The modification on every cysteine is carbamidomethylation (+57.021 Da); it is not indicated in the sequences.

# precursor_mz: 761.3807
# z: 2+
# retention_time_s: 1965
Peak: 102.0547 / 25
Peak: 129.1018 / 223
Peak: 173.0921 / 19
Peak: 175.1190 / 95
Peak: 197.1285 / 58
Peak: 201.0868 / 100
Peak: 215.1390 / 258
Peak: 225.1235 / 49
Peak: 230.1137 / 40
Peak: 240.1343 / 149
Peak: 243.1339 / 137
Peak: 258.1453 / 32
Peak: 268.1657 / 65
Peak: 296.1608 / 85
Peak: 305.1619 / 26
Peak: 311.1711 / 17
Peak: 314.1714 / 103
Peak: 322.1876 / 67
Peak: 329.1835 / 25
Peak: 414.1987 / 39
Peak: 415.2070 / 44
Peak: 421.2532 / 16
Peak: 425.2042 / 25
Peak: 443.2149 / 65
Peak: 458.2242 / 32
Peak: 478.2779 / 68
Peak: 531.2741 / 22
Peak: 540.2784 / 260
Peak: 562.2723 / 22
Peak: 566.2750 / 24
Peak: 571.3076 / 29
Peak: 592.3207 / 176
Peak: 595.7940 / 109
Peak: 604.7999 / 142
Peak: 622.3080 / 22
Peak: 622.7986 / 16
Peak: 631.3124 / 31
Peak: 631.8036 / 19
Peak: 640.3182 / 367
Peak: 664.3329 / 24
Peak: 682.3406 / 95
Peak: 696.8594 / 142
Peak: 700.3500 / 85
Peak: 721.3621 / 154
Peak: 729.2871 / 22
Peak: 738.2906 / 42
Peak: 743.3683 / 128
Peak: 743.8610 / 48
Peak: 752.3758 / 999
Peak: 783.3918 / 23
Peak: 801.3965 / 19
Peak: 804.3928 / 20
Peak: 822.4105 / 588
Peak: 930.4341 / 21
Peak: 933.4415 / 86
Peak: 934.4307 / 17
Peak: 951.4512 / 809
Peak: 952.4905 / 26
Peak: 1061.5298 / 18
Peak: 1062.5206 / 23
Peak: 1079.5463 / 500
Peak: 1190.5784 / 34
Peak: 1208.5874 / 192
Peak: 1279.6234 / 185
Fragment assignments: 102.0547 [a1], 173.0921 [internal AE-CO], 175.1190 [y1], 201.0868 [internal AE], 215.1390 [a2], 225.1235 [b2-H2O], 240.1343 [internal EK-H2O], 243.1339 [b2], 258.1453 [internal EK], 296.1608 [b3-H2O], 305.1619 [y2-NH3], 311.1711 [internal AEK-H2O], 314.1714 [b3], 322.1876 [y2], 329.1835 [internal AEK], 421.2532 [y3], 425.2042 [b4-H2O], 443.2149 [b4], 458.2242 [internal AEKE], 478.2779 [y4], 531.2741 [y9-H2O++], 540.2784 [y9++], 571.3076 [b5], 592.3207 [y5], 595.7940 [y10-H2O++], 604.7999 [y10++], 631.3124 [y11-H2O++], 631.8036 [y11-NH3++], 640.3182 [y11++], 682.3406 [b6-H2O], 696.8594 [y12++], 700.3500 [b6], 721.3621 [y6], 752.3758 [precursor-H2O++], 783.3918 [b7-H2O], 801.3965 [b7], 804.3928 [y7-H2O], 822.4105 [y7], 930.4341 [b8], 933.4415 [y8-H2O], 934.4307 [y8-NH3], 951.4512 [y8], 1061.5298 [y9-H2O], 1062.5206 [y9-NH3], 1079.5463 [y9], 1190.5784 [y10-H2O], 1208.5874 [y10], 1279.6234 [y11]
Top candidate: ELAEKETENGVFR
Estimated confidence: 99%
Mods: none | Theoretical neutral mass: 1520.7471 Da | Backbone bonds with an ion: 12 of 12 | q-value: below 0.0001 | Source protein: DUF21 domain-containing protein (KIW84_020221, A0A9D4Y6S5) | Residues: 201-213 | Measured neutral mass: 1520.747 Da | Residues the ladder does not order: none

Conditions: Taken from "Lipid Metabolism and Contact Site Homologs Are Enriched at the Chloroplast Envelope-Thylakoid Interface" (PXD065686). Source organism: Lathyrus oleraceus. Recorded for this sample: material: chloroplast membrane fraction; extract: sucrose gradient membrane fraction, in-gel tryptic digest. Proteins were digested with trypsin. Measurements were performed with Orbitrap Eclipse as the instrument.